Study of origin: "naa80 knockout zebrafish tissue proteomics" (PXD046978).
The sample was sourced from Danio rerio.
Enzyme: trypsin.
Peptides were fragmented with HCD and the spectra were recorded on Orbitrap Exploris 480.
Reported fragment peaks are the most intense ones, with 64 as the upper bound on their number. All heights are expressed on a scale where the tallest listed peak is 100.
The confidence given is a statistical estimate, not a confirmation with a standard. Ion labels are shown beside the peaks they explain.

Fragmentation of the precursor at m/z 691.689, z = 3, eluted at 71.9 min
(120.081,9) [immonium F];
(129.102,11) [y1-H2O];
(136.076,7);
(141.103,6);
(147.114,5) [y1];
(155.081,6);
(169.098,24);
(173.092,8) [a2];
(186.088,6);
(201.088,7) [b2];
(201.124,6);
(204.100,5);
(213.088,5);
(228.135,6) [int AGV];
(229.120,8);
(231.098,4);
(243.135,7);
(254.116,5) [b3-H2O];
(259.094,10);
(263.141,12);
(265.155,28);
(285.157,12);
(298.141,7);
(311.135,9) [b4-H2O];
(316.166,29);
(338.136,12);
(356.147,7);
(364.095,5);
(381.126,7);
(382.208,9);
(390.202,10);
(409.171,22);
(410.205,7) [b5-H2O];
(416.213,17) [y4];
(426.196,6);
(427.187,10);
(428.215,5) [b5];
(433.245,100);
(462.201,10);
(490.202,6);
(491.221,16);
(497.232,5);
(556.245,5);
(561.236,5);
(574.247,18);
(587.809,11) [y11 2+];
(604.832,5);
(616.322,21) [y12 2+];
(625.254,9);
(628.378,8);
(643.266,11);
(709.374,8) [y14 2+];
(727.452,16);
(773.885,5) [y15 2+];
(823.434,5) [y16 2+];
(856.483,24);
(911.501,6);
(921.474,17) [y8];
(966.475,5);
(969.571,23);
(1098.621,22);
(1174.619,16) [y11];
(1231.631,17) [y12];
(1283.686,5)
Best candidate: EAAGVVESVGPGVTEFKPGDK (0.90)
Modifications: none; Molecular formula: C91H145N23O32; Monoisotopic mass: 2072.0426 Da; Matched intensity: 25%; Bonds covered: 9 of 20; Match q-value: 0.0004; Source protein: Alcohol dehydrogenase 8b isoform X1 (adh8b, A0AC58H0Q9); Residues: 70-90; Organism: Danio rerio; Residues the ladder does not order: E1-A2, A3-V5, S8-V9, P11-V13, T14-K17, P18-D20